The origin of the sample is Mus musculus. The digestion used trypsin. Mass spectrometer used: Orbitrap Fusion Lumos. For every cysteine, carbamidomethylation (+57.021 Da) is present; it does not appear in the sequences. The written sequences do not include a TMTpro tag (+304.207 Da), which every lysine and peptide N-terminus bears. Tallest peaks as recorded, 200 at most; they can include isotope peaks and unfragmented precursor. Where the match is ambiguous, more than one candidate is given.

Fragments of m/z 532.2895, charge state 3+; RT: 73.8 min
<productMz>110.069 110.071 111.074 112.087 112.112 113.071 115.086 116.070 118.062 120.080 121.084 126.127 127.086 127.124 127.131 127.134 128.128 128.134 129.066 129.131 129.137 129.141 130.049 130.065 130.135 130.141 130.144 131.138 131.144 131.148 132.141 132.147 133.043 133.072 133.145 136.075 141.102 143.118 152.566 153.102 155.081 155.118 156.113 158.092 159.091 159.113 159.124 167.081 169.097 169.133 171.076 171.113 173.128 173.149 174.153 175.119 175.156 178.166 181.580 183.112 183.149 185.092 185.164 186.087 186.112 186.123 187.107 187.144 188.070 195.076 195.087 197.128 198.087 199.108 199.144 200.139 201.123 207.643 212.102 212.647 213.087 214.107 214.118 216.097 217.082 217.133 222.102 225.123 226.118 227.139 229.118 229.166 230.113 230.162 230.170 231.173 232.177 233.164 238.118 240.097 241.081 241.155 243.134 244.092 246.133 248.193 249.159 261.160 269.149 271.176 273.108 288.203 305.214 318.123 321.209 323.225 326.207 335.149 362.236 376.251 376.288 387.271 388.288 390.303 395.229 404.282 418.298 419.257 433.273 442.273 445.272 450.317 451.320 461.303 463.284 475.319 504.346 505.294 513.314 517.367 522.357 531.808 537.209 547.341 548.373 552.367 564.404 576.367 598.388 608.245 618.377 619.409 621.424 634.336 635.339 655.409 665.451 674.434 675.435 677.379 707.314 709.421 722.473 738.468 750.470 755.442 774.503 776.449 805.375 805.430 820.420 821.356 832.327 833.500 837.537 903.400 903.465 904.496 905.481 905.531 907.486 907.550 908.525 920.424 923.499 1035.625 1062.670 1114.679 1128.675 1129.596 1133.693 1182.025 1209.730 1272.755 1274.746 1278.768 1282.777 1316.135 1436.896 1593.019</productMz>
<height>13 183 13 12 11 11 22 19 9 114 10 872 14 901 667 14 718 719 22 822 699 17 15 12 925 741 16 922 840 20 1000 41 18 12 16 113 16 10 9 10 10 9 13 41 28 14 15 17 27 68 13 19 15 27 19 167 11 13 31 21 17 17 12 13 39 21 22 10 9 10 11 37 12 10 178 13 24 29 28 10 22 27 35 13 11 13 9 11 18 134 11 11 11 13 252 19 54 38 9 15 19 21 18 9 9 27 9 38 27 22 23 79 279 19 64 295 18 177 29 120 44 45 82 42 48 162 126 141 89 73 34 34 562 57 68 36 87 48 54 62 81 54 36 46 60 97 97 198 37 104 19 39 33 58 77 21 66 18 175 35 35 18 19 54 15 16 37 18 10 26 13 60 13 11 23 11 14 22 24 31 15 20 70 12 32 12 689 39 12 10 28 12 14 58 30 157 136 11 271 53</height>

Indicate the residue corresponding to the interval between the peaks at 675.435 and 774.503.
They sit 99.068 apart, and that matches valine (V) (residue mass 99.068).

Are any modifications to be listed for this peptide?
No, none to report.

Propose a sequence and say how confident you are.
ASLVVNVASDCR
ID confidence: high

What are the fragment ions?
reporter ion (132.14), reporter ion (130.14), reporter ion (131.14), reporter ion (127.12), reporter ion (126.13), reporter ion (131.14), reporter ion (129.13), reporter ion (130.14), reporter ion (128.13), reporter ion (128.13), reporter ion (129.14), reporter ion (127.13), tag ion (305.21), b3 (576.37), y2 (335.15), b4 (675.44), y1 (175.12), b1 (376.25), y5 (608.25), b2 (463.28), y7 (821.36), a3 (548.37), reporter ion (132.15), y1-NH3 (158.09), b5 (774.50), y4 (537.21), y6 (707.31), b2-H2O (445.27), reporter ion (131.15), y2-NH3 (318.12), imm C(cam) (133.04), reporter ion (129.14), reporter ion (130.14), reporter ion (133.15), reporter ion (127.13), imm R-NH3 (112.09), y8 (920.42), y3-NH3^2 (217.08), y8-NH3 (903.40)

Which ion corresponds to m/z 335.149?
The ion y2 accounts for m/z 335.149: the last 2 residues (CR), charge 1+.

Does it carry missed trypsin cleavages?
Missed cleavages: none.

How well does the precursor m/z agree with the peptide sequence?
The expected m/z is 532.2896, making the error -0.2 ppm.